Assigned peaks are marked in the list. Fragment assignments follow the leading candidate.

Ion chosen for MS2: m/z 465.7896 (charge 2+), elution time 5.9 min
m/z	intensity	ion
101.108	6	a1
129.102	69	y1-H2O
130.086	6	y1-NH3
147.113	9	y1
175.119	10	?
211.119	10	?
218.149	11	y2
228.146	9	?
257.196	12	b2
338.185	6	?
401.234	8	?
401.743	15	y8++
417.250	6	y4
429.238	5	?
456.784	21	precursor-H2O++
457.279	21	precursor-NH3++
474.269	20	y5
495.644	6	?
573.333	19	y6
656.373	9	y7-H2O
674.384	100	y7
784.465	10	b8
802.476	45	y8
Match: KKTVGAQAK
ID confidence: very high
Modified residues: none | Molecular formula: C40H75N13O12 | Monoisotopic mass: 929.5658 Da | Precursor error: -1.3 ppm | Share of listed intensity explained: 88% | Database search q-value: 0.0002 | Protein: Small ribosomal subunit protein uS13 (rpsM, B2UNG5) | Residues: 115-123 | Taxon: Akkermansia muciniphila | Neutral mass: 929.565 Da | Order not fixed by the main ion series: A6-Q7

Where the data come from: The sample was obtained from Akkermansia muciniphila ATCC BAA-835. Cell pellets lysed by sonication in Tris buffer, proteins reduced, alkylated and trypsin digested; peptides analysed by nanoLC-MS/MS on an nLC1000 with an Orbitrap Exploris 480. Recorded for this sample: strain: MucT (ATCC BAA-835); material: cells; medium: basal medium; treatment: vehicle control; time: 21 h. Digestion of the proteins employed trypsin. Instrument: Orbitrap Exploris 480, HCD.